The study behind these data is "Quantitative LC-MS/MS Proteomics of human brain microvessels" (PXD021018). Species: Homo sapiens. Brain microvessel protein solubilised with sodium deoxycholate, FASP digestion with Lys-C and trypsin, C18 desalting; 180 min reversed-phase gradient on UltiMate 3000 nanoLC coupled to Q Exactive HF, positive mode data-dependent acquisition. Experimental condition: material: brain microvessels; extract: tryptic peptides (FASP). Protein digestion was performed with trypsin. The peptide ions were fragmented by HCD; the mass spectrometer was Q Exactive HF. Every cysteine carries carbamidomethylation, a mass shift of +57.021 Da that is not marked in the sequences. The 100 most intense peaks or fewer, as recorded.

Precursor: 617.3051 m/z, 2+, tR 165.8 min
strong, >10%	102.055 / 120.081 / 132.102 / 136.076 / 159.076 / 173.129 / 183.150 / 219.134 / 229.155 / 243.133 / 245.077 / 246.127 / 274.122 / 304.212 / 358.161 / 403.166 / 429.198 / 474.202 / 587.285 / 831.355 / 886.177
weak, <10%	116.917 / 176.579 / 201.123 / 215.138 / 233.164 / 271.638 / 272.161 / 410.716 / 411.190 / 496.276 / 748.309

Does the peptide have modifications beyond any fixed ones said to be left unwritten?
No, none to report.

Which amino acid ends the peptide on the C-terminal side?
Leucine or isoleucine (L/I).

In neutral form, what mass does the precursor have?
1232.596 Da, calculated as (m/z − 1.00728) × 2.

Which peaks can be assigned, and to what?
219.134 y2; 132.102 y1; 246.127 a2; 831.355 b7; 403.166 b3; 474.202 b4; 245.077 internal DE; 159.076 internal AS; 274.122 b2; 102.055 imm. E; 358.161 internal LDE; 243.133 internal IE; 429.198 internal EALD; 587.285 b5; 201.123 y2-H2O; 272.161 y3-H2O; 215.138 internal IE-CO

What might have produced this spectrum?
CIEALDELASL
Est. probability: 99%

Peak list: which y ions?
y1 and y2.

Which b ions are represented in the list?
b2, b3, b4, b5 and b7.

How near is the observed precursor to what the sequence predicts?
The error is -0.2 ppm, given a calculated m/z of 617.3052.

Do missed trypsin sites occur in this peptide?
Missed cleavages: none.